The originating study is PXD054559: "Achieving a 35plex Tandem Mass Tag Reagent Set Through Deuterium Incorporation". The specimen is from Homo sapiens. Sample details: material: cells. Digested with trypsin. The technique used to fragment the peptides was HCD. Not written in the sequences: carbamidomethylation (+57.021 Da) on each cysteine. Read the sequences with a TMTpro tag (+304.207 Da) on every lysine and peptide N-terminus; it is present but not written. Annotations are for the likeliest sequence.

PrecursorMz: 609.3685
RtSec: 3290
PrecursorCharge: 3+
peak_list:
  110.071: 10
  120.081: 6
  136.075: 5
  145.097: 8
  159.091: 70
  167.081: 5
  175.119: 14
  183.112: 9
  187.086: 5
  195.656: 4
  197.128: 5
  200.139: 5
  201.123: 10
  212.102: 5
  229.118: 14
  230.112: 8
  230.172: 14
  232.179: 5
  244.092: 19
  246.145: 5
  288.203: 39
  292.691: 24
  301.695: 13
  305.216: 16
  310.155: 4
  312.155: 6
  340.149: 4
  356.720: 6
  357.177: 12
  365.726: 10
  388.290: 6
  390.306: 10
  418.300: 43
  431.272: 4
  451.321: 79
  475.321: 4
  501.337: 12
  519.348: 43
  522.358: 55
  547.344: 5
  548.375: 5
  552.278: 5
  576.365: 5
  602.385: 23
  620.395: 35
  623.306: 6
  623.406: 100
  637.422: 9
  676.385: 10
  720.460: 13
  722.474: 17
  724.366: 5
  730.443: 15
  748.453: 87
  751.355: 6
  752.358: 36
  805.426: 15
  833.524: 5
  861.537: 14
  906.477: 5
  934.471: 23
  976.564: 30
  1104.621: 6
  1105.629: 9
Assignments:
| m/z | ion |
|---|---|
| 451.321 | y1 +K |
| 522.358 | y2 +A |
| 623.406 | y3 +T |
| 722.474 | y4 +V |
| 418.300 | b1 +I |
| 519.348 | b2 +T |
| 620.395 | b3 +T |
| 748.453 | b4 +Q |
| 861.537 | b5 +L |
| 976.564 | b6 +D |
| 1104.621 | b7 +Q |
| 501.337 | b2-18 |
| 602.385 | b3-18 |
| 730.443 | b4-18 |
| 390.306 | a1 |
| 720.460 | a4 |
| 183.112 | int. VT-18 |
| 201.123 | int. VT |
| 212.102 | int. TQ-18 |
| 229.118 | int. LD |
| 230.112 | int. TQ |
| 244.092 | int. DQ |
| 357.177 | int. QLD |
| 305.216 | intact tag |
Plausible peptides:
1) ITTQLDQVTAK - 99%
Elemental formula: C68[13C]14H142N16[15N]4O25
Precursor error: +1.7 ppm
Matched intensity: 61%
Bonds covered: 10 of 10
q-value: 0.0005
Protein match: Early endosome antigen 1 (EEA1, Q15075)
Species: Homo sapiens
Order not shown by the fragments: none